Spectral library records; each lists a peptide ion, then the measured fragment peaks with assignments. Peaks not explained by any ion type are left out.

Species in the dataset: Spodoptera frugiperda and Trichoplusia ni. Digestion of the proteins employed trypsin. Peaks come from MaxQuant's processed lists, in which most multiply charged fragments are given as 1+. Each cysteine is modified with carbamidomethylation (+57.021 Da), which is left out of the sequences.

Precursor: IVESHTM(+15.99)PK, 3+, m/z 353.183
110.072 | 999 Imm-H / 129.102 | 424 y1-18 / 130.086 | 36 y1-17 / 147.113 | 119 y1 / 185.165 | 217 a2 / 213.159 | 31 b2 / 226.155 | 103 y2-18 / 244.167 | 223 y2 / 306.153 | 75 y5-18^2 / 315.155 | 185 y5^2
349.668 | 107 y6-18^2 / 391.201 | 77 y3 / 428.249 | 103 y4-64 / 492.251 | 184 y4 / 652.340 | 151 y6-64 / 716.337 | 325 y6 / 827.371 | 156 y7-18
Estimated confidence: firm, 99%